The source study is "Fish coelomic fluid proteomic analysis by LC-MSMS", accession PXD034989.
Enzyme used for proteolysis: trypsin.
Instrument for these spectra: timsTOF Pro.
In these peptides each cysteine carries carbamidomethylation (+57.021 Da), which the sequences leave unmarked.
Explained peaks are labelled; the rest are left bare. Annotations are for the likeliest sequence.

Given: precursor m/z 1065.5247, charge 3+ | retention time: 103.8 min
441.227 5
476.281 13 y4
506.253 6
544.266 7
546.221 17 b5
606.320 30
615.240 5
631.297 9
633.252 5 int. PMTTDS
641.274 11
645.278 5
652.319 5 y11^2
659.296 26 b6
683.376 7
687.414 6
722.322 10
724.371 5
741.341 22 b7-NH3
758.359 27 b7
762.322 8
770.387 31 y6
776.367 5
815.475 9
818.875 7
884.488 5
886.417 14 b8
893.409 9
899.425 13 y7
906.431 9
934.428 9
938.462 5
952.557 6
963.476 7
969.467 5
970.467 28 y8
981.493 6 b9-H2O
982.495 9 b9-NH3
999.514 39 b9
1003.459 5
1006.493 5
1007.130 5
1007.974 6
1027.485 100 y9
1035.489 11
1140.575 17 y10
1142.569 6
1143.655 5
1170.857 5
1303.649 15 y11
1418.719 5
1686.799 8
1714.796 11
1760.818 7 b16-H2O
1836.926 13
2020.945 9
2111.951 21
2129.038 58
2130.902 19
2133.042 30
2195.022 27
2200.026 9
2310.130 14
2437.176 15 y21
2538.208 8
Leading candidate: DSTQNLVQLPMTTDSFLYLGAEYMSTIR
Probability: 0.90
PTMs: none; Elemental formula: C140H220N34O47S2; Theoretical neutral mass: 3193.5312 Da; Matched intensity: 47%; Backbone bonds with an ion: 12 of 27; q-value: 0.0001; Measured neutral mass: 3193.552 Da